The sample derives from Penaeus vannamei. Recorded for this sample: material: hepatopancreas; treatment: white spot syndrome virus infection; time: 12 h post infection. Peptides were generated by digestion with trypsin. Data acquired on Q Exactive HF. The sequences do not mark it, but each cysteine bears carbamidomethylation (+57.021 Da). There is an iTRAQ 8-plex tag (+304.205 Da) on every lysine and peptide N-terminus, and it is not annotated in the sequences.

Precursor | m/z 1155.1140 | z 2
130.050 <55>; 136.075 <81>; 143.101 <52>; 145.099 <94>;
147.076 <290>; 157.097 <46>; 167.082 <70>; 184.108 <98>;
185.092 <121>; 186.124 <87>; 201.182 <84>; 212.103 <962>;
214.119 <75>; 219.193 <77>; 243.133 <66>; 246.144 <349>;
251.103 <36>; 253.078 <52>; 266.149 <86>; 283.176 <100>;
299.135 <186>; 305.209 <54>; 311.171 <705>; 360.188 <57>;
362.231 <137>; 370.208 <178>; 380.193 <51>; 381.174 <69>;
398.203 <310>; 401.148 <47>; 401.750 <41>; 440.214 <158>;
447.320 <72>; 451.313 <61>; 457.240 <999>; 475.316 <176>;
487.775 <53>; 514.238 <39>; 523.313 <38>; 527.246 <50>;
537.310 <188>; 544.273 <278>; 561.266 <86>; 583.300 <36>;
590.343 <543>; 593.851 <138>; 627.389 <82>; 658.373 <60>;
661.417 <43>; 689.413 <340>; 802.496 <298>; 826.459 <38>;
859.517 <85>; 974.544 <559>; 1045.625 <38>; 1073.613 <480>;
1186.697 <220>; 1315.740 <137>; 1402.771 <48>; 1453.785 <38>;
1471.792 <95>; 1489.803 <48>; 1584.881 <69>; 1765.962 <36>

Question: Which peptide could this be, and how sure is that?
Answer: GIDVLGDVIESSLYSPNVQ
Confidence: 99%
Alternatives: nothing close

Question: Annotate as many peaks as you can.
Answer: {"y1-NH3+": 130.050, "imm. Y": 136.075, "y1+": 147.076, "SP-CO internal": 157.097, "SP-H2O internal": 167.082, "PN-CO internal": 184.108, "SP internal": 185.092, "NV-CO internal": 186.124, "PN internal": 212.103, "NV internal": 214.119, "IE internal": 243.133, "y2+": 246.144, "YS internal": 251.103, "SPN internal": 299.135, "PNV internal": 311.171, "y3+": 360.188, "b1+": 362.231, "SPNV internal": 398.203, "y4-NH3+": 440.214, "a2+": 447.320, "y4+": 457.240, "b2+": 475.316, "y5-NH3+": 527.246, "y5+": 544.273, "b3+": 590.343, "a4+": 661.417, "b4+": 689.413, "b5+": 802.496, "b6+": 859.517, "b7+": 974.544, "a8+": 1045.625, "b8+": 1073.613, "b9+": 1186.697, "b10+": 1315.740, "b11+": 1402.771, "b12-H2O+": 1471.792, "b12+": 1489.803, "b13-H2O+": 1584.881, "b14+": 1765.962}

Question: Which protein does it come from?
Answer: Hemocyanin (C7M84_016210, A0A3R7Q123), residues 342 to 360 (other genes whose proteins hold it: 5).